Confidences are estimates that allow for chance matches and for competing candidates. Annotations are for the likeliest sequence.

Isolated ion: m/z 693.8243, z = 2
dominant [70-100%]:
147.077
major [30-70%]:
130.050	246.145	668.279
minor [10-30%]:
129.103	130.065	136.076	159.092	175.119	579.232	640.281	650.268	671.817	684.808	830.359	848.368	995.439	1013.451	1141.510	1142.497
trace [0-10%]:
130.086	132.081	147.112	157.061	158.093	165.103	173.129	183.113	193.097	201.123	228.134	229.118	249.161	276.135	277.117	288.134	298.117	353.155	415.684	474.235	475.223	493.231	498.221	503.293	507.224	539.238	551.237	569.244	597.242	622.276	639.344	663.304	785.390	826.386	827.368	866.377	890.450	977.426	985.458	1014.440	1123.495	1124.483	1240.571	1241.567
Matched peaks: y1 (147.077); y2 (246.145); b5 (597.242); b6 (668.279); b8 (866.377); b9 (1013.451); b9(2+) (507.224); b10 (1141.510); b11 (1240.571); y1-NH3 (130.050); y2-H2O (228.134); y2-NH3 (229.118); b2-H2O (298.117); b5-H2O (579.232); b6-H2O (650.268); b8-H2O (848.368); b9-H2O (995.439); b9-H2O(2+) (498.221); b10-H2O (1123.495); b10-NH3 (1124.483); a2 (288.134); a5 (569.244); a6 (640.281); a9 (985.458); int(FQ) (276.135); int(GSHA) (353.155); int(PTFQ) (474.235); immonium W (159.092); b11 M+1 (1241.567)
Putative peptide: EWGSHAPTFQVQ
Confidence: 0.99
Modified residues: none
Elemental formula: C63H87N17O19
Calculated mass: 1385.6364 Da
Error: -1.7 ppm
Share of listed intensity explained: 65%
Protein's organism: Homo sapiens
Precursor neutral mass: 1385.634 Da
Peptide ends: one end was not made by the enzyme
Residues whose order the peaks leave open: E1-H5, P7-T8

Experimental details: Species: Homo sapiens. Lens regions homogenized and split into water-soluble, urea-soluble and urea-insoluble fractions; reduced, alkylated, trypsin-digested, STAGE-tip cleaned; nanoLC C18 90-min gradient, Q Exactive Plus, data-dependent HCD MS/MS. The sample: material: lens fiber cells; extract: urea-insoluble fraction; lens region: cortex. Cleavage enzyme: trypsin. Frag. method: HCD.